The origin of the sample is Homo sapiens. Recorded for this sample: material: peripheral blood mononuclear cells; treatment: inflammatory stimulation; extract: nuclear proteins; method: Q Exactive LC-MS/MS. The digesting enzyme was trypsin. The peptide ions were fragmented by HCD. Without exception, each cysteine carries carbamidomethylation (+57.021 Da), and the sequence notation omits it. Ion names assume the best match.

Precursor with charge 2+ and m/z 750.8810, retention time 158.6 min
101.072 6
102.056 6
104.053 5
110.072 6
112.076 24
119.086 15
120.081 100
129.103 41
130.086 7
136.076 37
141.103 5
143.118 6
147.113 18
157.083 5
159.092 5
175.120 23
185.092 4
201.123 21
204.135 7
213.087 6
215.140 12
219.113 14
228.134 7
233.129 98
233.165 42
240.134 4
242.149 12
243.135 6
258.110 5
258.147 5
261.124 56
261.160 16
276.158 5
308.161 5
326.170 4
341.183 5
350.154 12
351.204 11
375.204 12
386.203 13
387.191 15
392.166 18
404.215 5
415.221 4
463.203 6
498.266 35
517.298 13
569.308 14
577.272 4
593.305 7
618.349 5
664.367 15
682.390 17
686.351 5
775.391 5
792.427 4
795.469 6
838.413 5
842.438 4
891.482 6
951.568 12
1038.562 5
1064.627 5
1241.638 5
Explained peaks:
147.113 → y1
276.158 → y2
404.215 → y3
517.298 → y4
664.367 → y5
792.427 → y6
1038.562 → y8
261.124 → b2
392.166 → b3
463.203 → b4
129.103 → y1-H2O
130.086 → y1-NH3
258.147 → y2-H2O
386.203 → y3-H2O
387.191 → y3-NH3
775.391 → y6-NH3
233.129 → a2
219.113 → AF internal
228.134 → VQ internal
233.165 → FL-CO internal
242.149 → LQ internal
258.110 → QE internal
261.160 → FL internal
350.154 → MAF internal
375.204 → FVQ internal
101.072 → immonium Q
102.056 → immonium E
104.053 → immonium M
120.081 → immonium F
136.076 → immonium Y
Assignment: PYMAFVQFLQEK - very high, 99%
PTMs: none
Theoretical neutral mass: 1499.7483 Da
Precursor mass error: -0.5 ppm
Share of listed intensity explained: 66%
Protein's organism: Homo sapiens
Observed mass: 1499.747 Da
Order not fixed by the main ion series: P1-Y2, F5-V6